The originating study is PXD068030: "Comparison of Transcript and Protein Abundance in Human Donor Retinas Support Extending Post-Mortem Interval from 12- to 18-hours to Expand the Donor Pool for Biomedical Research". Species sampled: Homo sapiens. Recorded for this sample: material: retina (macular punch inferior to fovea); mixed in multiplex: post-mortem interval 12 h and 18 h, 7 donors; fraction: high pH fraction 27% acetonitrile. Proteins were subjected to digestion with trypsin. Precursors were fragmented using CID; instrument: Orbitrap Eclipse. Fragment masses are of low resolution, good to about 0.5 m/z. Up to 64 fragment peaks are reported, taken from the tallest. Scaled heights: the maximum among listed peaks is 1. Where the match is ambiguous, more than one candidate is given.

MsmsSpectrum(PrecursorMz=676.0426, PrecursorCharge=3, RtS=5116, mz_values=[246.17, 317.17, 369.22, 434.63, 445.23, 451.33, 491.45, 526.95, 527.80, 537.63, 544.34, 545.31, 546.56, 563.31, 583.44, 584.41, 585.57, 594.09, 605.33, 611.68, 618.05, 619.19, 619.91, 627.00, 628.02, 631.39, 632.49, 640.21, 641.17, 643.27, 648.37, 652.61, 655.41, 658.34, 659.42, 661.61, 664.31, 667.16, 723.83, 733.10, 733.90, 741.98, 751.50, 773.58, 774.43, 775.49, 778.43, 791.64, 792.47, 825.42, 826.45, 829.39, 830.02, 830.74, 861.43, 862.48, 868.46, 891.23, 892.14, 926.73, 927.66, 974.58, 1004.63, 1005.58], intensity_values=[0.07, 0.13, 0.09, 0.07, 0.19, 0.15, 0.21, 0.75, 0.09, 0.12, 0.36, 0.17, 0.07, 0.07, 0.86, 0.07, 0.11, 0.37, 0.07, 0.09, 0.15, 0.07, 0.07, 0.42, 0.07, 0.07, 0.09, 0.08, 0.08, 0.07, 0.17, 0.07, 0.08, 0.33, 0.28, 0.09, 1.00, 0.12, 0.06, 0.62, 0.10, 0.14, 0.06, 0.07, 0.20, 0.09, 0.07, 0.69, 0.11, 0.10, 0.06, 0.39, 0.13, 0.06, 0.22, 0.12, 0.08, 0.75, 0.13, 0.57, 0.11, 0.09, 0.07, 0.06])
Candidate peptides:
1) [+304.2071]-VYDSVLALSTEVQAAR 99%
Modified residues: a TMTpro tag on the N-terminus
Calculated mass: 2025.1067 Da
Cleavages seen: 10 of 15
Protein: Claudin-5 (CLDN5, O00501)
Location: 66-81
Order not shown by the fragments: V1-V5, T10-E11
Assignments:
246.17 → y2
317.17 → y3
445.23 → y4
491.45 → b6(2+)
526.95 → b7(2+)
544.34 → y5
545.31 → y5+i
583.44 → b8(2+)
618.05 → b9-H2O(2+)
627.00 → b9(2+)
655.41 → y6-H2O
664.31 → b3-H2O
733.10 → b11-H2O(2+)
741.98 → b11(2+)
774.43 → y7
775.49 → y7+i
791.64 → b12(2+)
861.43 → y8
862.48 → y8+i
868.46 → b5
891.23 → b14(2+)
926.73 → b15(2+)
974.58 → y9